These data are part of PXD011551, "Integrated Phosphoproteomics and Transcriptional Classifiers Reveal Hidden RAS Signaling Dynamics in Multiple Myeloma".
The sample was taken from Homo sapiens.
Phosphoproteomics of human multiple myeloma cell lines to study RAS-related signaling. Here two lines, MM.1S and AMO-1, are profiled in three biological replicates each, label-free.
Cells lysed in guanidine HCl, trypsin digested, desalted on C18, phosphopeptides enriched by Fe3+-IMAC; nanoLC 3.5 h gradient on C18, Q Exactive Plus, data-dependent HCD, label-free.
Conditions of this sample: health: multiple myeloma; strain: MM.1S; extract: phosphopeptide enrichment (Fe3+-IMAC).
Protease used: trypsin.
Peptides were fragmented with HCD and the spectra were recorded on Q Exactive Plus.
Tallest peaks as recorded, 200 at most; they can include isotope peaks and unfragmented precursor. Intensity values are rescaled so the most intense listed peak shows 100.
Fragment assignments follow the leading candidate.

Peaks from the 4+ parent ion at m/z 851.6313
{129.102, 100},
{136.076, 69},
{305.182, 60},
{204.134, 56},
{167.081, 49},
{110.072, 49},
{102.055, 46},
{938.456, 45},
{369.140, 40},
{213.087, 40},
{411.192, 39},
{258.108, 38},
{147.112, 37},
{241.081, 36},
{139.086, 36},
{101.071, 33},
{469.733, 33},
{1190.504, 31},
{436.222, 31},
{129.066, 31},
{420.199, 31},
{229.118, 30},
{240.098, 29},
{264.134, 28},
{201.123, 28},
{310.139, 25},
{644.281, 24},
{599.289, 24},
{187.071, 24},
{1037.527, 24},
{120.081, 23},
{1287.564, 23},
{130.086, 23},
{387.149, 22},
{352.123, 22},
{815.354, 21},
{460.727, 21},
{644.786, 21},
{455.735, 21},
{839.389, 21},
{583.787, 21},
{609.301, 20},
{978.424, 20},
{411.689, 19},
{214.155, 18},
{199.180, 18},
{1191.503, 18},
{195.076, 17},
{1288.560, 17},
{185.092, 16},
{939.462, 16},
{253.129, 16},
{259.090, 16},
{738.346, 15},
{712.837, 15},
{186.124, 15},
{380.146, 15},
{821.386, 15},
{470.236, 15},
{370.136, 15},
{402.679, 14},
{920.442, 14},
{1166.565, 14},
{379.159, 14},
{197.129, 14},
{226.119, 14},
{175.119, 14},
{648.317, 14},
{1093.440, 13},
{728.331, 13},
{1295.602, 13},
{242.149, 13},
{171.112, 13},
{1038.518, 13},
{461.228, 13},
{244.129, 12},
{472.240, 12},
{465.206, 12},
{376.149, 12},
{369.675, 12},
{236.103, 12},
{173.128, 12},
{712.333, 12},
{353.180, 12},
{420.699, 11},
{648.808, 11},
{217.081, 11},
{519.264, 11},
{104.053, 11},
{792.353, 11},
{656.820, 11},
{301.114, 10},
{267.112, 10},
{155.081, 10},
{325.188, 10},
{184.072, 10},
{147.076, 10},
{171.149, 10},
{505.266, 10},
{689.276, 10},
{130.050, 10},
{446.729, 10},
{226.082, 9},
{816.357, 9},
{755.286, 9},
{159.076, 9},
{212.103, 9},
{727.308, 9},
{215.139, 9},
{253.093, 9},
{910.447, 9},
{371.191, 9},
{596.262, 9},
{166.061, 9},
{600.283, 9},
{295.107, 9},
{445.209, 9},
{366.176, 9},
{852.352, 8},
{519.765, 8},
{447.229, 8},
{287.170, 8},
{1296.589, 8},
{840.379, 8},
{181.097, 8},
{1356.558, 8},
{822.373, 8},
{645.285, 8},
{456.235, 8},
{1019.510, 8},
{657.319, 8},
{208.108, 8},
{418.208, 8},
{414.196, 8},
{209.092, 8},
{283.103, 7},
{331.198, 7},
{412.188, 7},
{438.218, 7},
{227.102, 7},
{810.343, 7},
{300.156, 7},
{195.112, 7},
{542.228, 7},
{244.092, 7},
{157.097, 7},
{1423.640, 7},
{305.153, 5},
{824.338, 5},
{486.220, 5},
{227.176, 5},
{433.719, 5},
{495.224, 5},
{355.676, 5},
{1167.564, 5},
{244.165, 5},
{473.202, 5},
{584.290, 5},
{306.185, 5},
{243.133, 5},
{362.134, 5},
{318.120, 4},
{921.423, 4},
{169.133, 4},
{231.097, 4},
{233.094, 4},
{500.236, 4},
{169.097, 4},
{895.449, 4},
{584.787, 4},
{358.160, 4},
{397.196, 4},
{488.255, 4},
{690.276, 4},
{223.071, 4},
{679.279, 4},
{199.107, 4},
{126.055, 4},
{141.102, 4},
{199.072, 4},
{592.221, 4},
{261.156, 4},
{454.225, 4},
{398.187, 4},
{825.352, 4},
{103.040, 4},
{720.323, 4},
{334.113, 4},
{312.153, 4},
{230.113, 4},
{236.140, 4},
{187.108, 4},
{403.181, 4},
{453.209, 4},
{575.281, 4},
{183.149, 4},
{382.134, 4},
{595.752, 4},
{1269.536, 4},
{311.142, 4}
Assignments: 101.071 -> immonium Q, 102.055 -> immonium E, 104.053 -> immonium M, 110.072 -> immonium H, 129.102 -> y1-H2O, 130.086 -> y1-NH3, 136.076 -> immonium Y, 147.112 -> y1, 159.076 -> internal TG, 171.112 -> internal IG, 173.128 -> internal TV-CO, 185.092 -> internal PD-CO, 186.124 -> y2-H2O, 187.071 -> internal GE, 187.108 -> y2-NH3, 195.112 -> internal PP, 199.072 -> internal SE-H2O, 199.180 -> internal II-CO, 201.123 -> internal TV, 204.134 -> y2, 213.087 -> internal PD, 214.155 -> internal QI-CO, 217.081 -> internal SE, 226.082 -> internal EN-H2O, 226.119 -> b2-H2O, 227.102 -> b2-NH3, 227.176 -> internal II, 229.118 -> internal DI, 230.113 -> internal EQ-CO, 231.097 -> internal ET, 233.094 -> internal MT, 240.098 -> internal EQ-H2O, 241.081 -> internal EE-H2O, 242.149 -> internal QI, 244.092 -> internal EN, 244.129 -> b2, 253.093 -> internal DH, 258.108 -> internal EQ, 259.090 -> internal EE, 283.103 -> internal GEN-H2O, 287.170 -> y3-H2O, 300.156 -> internal IGE, 301.114 -> internal GEN, 305.153 -> b5²⁺, 305.182 -> y3, 306.185 -> y3+i, 310.139 -> internal PPD, 311.142 -> internal PPD+i, 353.180 -> internal EQI-H2O, 358.160 -> internal VEE, 362.134 -> internal YSE-H2O, 366.176 -> internal IDH, 369.140 -> internal EEQ-H2O, 369.675 -> b6²⁺, 371.191 -> internal EQI, 376.149 -> internal PDY, 380.146 -> internal YSE, 382.134 -> internal DHE, 387.149 -> internal EEQ, 411.192 -> b7-H2O²⁺, 414.196 -> internal IGEN, 418.208 -> y4-H2O, 420.199 -> b7²⁺, 420.699 -> b7²⁺+i, 436.222 -> y4, 454.225 -> b4-H2O, 460.727 -> b8-H2O²⁺, 461.228 -> b8-H2O²⁺+i, 469.733 -> b8²⁺, 470.236 -> b8²⁺+i, 472.240 -> b4, 473.202 -> internal PPDY, 486.220 -> internal VEEQ, 500.236 -> internal EEQI, 519.264 -> b9²⁺, 519.765 -> b9²⁺+i, 575.281 -> b10-NH3²⁺, 583.787 -> b10²⁺, 584.290 -> b10²⁺+i, 584.787 -> b10²⁺+2i, 592.221 -> internal PDYSE, 595.752 -> y10²⁺, 599.289 -> y5, 609.301 -> b5, 644.281 -> y11²⁺, 644.786 -> y11²⁺+i, 645.285 -> y11²⁺+2i, 648.317 -> b11²⁺, 689.276 -> internal PPDYSE, 690.276 -> internal PPDYSE+i, 712.333 -> b12²⁺, 712.837 -> b12²⁺+i, 720.323 -> b6-H2O, 728.331 -> y6, 738.346 -> b6, 755.286 -> internal PDYSEY, 815.354 -> y7, 816.357 -> y7+i, 821.386 -> b7-H2O, 822.373 -> b7-NH3, 839.389 -> b7, 920.442 -> b8-H2O, 921.423 -> b8-NH3, 938.456 -> b8, 939.462 -> b8+i, 978.424 -> y8, 1019.510 -> b9-H2O, 1037.527 -> b9, 1093.440 -> y9, 1166.565 -> b10, 1167.564 -> b10+i, 1190.504 -> y10, 1191.503 -> y10+i, 1269.536 -> y11-H2O, 1287.564 -> y11, 1288.560 -> y11+i, 1295.602 -> b11
Proposed sequence: KDIDHETVVEEQIIGENS(+79.97)PPDYSEYMTGK
Estimated probability: 0.99
Not ruled out: n/a
Monoisotopic mass: 3402.4851 Da
Precursor error: +3.2 ppm
Intensity explained: 71%
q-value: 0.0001
Organism: Homo sapiens
Precursor neutral mass: 3402.496 Da